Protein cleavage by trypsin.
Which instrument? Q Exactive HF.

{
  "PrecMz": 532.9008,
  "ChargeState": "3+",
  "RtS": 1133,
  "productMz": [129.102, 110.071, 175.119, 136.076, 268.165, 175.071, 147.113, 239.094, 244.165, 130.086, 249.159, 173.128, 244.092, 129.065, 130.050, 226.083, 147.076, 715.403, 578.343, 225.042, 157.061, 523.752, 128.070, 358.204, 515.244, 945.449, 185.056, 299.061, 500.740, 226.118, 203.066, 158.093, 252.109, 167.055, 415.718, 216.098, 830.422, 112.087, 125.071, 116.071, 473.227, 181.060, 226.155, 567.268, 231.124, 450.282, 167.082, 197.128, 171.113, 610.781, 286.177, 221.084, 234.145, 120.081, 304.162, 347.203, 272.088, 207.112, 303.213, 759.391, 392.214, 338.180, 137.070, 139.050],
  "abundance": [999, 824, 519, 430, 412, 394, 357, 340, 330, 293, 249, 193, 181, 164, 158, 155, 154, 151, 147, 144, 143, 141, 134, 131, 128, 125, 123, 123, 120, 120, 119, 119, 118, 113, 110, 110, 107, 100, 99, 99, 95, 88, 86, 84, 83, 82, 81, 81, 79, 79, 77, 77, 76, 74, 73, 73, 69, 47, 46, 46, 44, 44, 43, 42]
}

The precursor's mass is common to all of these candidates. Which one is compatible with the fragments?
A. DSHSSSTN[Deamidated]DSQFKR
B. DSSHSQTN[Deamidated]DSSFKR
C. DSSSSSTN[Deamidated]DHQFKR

C
Matched b and y ions per candidate: 5 for A, 4 for B and 14 for C.

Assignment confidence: high, 99%
Assigned peaks: imm H (110.071), imm R-NH3 (112.087), imm F (120.081), y1-NH3 (158.093), a2 (175.071), y1 (175.119), b2-H2O (185.056), b2 (203.066), b3-H2O (272.088), y2 (303.213), y5++ (358.204), y6++ (415.718), y3 (450.282), y7++ (473.227), y8-NH3++ (515.244), y8++ (523.752), y9++ (567.268), y4 (578.343), y10++ (610.781), y5 (715.403), y6 (830.422), y7 (945.449)